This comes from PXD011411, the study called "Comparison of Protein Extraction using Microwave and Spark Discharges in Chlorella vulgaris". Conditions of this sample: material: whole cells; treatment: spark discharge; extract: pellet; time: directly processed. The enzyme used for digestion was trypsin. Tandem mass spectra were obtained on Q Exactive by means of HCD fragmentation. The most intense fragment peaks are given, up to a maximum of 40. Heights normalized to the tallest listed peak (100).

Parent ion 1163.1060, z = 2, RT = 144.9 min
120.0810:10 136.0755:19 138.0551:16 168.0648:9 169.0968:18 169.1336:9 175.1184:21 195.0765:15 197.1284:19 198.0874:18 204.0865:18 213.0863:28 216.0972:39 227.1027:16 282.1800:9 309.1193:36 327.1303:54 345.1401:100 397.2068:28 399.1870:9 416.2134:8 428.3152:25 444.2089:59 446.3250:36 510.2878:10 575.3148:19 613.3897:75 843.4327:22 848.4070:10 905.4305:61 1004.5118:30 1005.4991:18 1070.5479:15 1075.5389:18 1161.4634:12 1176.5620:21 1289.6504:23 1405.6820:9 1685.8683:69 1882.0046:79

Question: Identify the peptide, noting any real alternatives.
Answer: (ac)-STNVPVPALDLTAVGSGESELAR
Conf.: probable

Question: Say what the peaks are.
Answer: int PA (169.0968), int VP-CO (169.1336), y1 (175.1184), int VP (197.1284), int TN-H2O (198.0874), b2-H2O (213.0863), int TN (216.0972), int PAL (282.1800), b3-H2O (327.1303), b3 (345.1401), int PALD (397.2068), a4 (416.2134), b4 (444.2089), int PALDL (510.2878), y5 (575.3148), y17(2+) (843.4327), y8 (848.4070), y9 (905.4305), y10 (1004.5118), y11 (1075.5389), y13 (1289.6504), y17 (1685.8683), y19 (1882.0046)

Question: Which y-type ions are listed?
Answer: y1, y5, y8, y9, y10, y11, y13, y17 and y19.

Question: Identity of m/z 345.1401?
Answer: mz=345.1401; ion=b3; description=the first 3 residues (STN), charge 1+

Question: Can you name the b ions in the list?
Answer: b3 and b4.